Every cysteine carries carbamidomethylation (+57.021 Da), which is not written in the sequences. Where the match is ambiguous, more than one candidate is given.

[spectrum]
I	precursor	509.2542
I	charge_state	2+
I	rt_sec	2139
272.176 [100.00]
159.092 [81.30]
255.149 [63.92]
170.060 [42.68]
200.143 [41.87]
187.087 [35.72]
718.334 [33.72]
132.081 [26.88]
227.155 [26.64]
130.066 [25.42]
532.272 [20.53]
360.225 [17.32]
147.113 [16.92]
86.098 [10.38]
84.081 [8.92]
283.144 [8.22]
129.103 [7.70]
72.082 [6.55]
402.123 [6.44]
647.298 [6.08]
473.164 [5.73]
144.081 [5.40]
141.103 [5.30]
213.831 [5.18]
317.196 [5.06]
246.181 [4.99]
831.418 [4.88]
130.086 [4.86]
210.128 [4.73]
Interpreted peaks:
* 147.113 = y1
* 246.181 = y2
* 360.225 = y3
* 532.272 = y5
* 647.298 = y6
* 718.334 = y7
* 831.418 = y8
* 129.103 = y1-H2O
* 130.086 = y1-NH3
* 272.176 = a2
* 402.123 = internal DGDN
* 72.082 = V immonium
* 84.081 = K-NH3 immonium
* 86.098 = L/I immonium
* 159.092 = W immonium
Call: WIADGDNVK
Probability correct: 99%
PTMs: none | Theoretical neutral mass: 1016.4927 Da | Precursor mass error: +1.1 ppm | Share of listed intensity explained: 52% | Bonds covered: 7 of 8 | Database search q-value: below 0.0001 | Observed mass: 1016.494 Da | Stretches of unproven order: G5-D6

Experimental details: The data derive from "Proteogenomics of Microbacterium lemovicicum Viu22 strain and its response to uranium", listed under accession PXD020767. Organism: Microbacterium sp. LEw-1055. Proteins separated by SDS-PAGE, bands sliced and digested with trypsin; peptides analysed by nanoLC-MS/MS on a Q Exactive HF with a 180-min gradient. Sample conditions: strain: Viu22. Cleavage enzyme: trypsin. Spectra from Q Exactive HF.